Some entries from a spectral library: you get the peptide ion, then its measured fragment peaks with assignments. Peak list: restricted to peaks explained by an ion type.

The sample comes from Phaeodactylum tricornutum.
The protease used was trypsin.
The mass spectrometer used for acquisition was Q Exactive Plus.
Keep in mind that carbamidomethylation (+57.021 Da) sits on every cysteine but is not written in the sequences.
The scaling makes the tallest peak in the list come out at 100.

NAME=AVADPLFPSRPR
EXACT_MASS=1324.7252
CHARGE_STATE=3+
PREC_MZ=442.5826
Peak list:
120.080: 11 "Imm-F"
143.117: 99 "a2"
171.112: 32 "b2"
175.118: 13 "y1"
183.148: 24 "int PL-CO"
211.143: 26 "int PL"
242.148: 3 "b3"
272.170: 6 "y2"
284.123: 7 "int ADP"
306.680: 8 "y5²⁺"
326.170: 3 "int DPL"
358.210: 5 "int PLF"
380.215: 15 "y6²⁺"
436.756: 6 "y7²⁺"
476.771: 4 "y8-NH3²⁺"
485.282: 100 "y8²⁺"
542.797: 4 "y9²⁺"
578.314: 11 "y10²⁺"
595.328: 14 "y5-NH3"
612.354: 26 "y5"
742.396: 8 "y6-NH3"
759.422: 11 "y6"
872.504: 4 "y7"
Match probability: 99%

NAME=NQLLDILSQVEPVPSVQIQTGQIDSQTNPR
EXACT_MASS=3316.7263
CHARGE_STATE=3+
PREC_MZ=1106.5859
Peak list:
228.134: 18 "int QV"
242.149: 21 "int QL"
243.109: 62 "b2"
266.149: 27 "int VPS-H2O"
272.171: 94 "y2"
284.160: 17 "int VPS"
326.171: 17 "int VEP"
356.193: 60 "b3"
386.214: 31 "y3"
412.219: 89 "int PSVQ"
469.279: 32 "b4"
487.263: 36 "y4"
525.306: 31 "int PSVQI"
584.304: 46 "b5"
653.359: 26 "int PSVQIQ"
680.369: 31 "b6-NH3"
697.385: 58 "b6"
702.353: 92 "y6"
793.437: 24 "b7-NH3"
810.475: 31 "b7"
817.377: 90 "y7"
897.503: 17 "b8"
930.469: 54 "y8"
934.975: 48 "y17²⁺"
1025.555: 21 "b9"
1058.516: 29 "y9"
1115.548: 100 "y10"
1124.635: 31 "b10"
1216.592: 98 "y11"
1326.645: 18 "y12-H2O"
1327.637: 39 "y12-NH3"
1344.651: 94 "y12"
1457.733: 48 "y13"
1585.794: 27 "y14"
1586.800: 35 "y14 M+1"
1868.960: 45 "y17"
Match probability: 99%

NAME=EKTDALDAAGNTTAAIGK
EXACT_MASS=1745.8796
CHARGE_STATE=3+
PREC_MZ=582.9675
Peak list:
129.102: 90 "y1-H2O"
130.086: 15 "y1-NH3"
147.112: 21 "y1"
186.123: 18 "y2-H2O"
187.071: 24 "int DA"
201.123: 22 "int LD-CO"
204.134: 100 "y2"
229.118: 23 "int LD"
240.133: 36 "b2-H2O"
244.129: 15 "int TAA"
288.118: 19 "int TDA"
317.217: 45 "y3"
388.255: 39 "y4"
459.290: 44 "y5"
527.245: 52 "b5-H2O"
560.339: 55 "y6"
640.330: 23 "b6-H2O"
661.386: 31 "y7"
755.354: 27 "b7-H2O"
773.365: 50 "b7"
775.432: 22 "y8"
814.442: 15 "y9-H2O"
815.424: 28 "y9-NH3"
826.390: 17 "b8-H2O"
832.449: 54 "y9"
844.401: 24 "b8"
903.491: 16 "y10"
954.443: 19 "b10-H2O"
Match probability: 99%